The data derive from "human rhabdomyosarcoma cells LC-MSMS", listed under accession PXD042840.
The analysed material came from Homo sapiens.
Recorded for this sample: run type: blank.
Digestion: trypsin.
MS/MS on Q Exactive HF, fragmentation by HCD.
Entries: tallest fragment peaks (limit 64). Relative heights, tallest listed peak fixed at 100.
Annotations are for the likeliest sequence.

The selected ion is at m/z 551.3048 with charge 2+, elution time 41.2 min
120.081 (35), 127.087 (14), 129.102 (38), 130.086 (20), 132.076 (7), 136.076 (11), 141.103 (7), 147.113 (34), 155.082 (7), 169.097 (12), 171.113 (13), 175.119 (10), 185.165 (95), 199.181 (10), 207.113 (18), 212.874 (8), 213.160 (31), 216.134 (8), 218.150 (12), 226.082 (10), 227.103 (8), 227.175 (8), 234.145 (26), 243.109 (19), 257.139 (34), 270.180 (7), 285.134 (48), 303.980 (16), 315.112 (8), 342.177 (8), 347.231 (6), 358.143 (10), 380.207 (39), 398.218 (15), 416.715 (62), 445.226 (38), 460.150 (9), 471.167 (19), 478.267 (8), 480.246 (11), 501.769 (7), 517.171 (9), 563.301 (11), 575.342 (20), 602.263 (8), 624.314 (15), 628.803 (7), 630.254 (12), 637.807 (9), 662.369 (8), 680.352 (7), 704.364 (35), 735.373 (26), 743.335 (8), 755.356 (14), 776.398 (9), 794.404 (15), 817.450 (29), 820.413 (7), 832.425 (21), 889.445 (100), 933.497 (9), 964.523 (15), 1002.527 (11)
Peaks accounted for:
mz,ion
147.11,y1 +K
575.34,y5
735.37,y6 +C[+57.0215]
832.43,y7 +P
416.72,y7 2+
889.45,y8 +G
445.23,y8 2+
1002.53,y9 +L
501.77,y9 2+
213.16,b2 +VL
270.18,b3 +G
129.10,y1-H2O
130.09,y1-NH3
185.17,a2
315.11,internal GPC[+57.0215]
460.15,internal PC[+57.0215]SD
Candidates:
  VLGPC[+57.0215]SDILK	0.99
Chemical formula: C48H84N12O15S
Source protein: cAMP-dependent protein kinase type I-alpha regulatory subunit (PRKAR1A, P10644)
Protein positions: 358-367
Taxon: Homo sapiens
Neutral mass: 1100.595 Da